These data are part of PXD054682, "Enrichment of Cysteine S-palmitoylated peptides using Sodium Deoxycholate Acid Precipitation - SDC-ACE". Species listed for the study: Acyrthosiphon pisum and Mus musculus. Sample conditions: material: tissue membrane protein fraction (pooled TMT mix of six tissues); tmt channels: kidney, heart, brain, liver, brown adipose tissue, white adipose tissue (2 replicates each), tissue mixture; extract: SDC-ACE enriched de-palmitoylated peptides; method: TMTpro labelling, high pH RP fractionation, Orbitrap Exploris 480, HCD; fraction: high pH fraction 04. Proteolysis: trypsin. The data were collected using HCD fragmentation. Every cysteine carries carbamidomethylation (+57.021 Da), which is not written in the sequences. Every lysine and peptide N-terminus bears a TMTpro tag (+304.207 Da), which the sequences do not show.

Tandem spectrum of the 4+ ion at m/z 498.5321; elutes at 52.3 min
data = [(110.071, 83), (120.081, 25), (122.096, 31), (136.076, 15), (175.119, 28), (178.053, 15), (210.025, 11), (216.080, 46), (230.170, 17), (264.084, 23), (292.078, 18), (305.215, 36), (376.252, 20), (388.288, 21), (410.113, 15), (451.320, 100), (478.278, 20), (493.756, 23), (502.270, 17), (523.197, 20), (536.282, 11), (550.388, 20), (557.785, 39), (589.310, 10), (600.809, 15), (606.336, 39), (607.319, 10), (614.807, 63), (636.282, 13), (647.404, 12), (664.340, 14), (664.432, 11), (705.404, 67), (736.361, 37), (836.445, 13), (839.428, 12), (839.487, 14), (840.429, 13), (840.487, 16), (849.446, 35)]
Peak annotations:
451.320,y1 +K
550.388,y2 +V
664.432,y3 +N
376.252,b1 +A
536.282,b2 +C
607.319,b3 +A
736.361,b4 +E
849.446,b5 +L
493.756,b6 2+ +H
557.785,b7 2+ +Q
614.807,b8 2+ +N
664.340,b9 2+ +V
647.404,y3-NH3
589.310,b3-H2O
110.071,Imm-H
305.215,cleaved tag
Putative IDs:
1. ACAELHQNVNVK	0.99
Molecular formula: C73[13C]14H145N21[15N]4O25S
Error: +3.9 ppm
Share of listed intensity explained: 50%
Backbone bonds with an ion: 11 of 11
Precursor neutral mass: 1990.099 Da
Stretches of unproven order: none